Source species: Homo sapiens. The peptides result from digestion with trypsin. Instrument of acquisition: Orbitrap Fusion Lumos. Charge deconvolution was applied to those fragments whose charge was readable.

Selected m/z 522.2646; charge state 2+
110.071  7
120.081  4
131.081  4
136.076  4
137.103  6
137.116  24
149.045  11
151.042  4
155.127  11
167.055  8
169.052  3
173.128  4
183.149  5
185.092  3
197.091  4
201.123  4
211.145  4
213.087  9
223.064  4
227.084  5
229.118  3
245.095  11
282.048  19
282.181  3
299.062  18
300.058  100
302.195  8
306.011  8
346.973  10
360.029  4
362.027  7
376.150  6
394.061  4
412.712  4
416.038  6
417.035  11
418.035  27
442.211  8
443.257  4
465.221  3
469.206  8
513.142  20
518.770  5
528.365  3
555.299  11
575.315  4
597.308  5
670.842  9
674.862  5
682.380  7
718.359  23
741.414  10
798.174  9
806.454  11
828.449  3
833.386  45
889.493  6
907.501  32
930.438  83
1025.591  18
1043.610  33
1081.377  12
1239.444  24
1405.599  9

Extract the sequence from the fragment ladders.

The precursor at m/z 522.2646 with charge 2+ has a neutral mass of 1042.515 Da.

y series, read from the C-terminus, beginning at water plus a proton (19.018):
y ion 282.181: +263.163 = a stretch that the mass alone does not identify
y ion 442.211: +160.030 = C(+57.02)
y ion 555.299: +113.088 = L/I
y ion 718.359: +163.060 = Y
y ion 833.386: +115.027 = D
y ion 930.438: +97.052 = P
Beyond the last y ion, up to the whole peptide (MH+): 113.08 = L/I

That gives LPDYLC(cam)<gap 263.163>; these steps do not settle the rest. Leu and Ile weigh the same, so both are written L.

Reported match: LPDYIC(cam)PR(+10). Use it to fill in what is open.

PR(+10) weighs 263.162, for the gap of 263.163.
Total: 1042.515 Da calculated, 1042.515 Da from the precursor.

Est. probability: 0.99
Fragment assignments: 136.08 = Imm-Y | 183.15 = a2 | 211.15 = b2 | 282.18 = y2 | 376.15 = int(PDY) | 442.21 = y3 | 555.30 = y4 | 718.36 = y5 | 833.39 = y6 | 930.44 = y7